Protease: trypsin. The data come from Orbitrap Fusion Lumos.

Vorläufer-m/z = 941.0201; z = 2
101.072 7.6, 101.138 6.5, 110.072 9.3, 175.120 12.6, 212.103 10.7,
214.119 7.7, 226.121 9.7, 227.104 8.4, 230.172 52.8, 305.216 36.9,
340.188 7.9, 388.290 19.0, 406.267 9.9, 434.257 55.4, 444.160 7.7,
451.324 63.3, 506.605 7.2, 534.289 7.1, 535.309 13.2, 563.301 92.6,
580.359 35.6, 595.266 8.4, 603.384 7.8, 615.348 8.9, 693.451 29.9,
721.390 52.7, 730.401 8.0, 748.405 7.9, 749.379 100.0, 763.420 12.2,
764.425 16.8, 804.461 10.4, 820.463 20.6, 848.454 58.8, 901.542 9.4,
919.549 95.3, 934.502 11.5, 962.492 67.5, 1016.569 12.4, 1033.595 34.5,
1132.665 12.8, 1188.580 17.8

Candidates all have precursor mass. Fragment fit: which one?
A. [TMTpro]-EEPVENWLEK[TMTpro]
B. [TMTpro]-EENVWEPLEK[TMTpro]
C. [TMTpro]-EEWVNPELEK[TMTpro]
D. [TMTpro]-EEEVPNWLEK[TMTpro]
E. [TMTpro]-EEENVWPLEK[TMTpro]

Best fit: C

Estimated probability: 99%
Annotated peaks: 749.379 [b_3], 919.549 [y_5], 563.301 [b_2], 962.492 [b_5], 451.324 [y_1], 848.454 [b_4], 434.257 [b_1], 721.390 [a_3], 305.216 [intact tag], 580.359 [y_2], 1033.595 [y_6], 693.451 [y_3], 1188.580 [b_7], 535.309 [a_2], 1132.665 [y_7], 1016.569 [y_6-NH3], 934.502 [a_5], 212.103 [NP internal], 406.267 [a_1], 901.542 [y_5-H2O], 227.104 [PE internal], 340.188 [PEL internal], 214.119 [VN internal]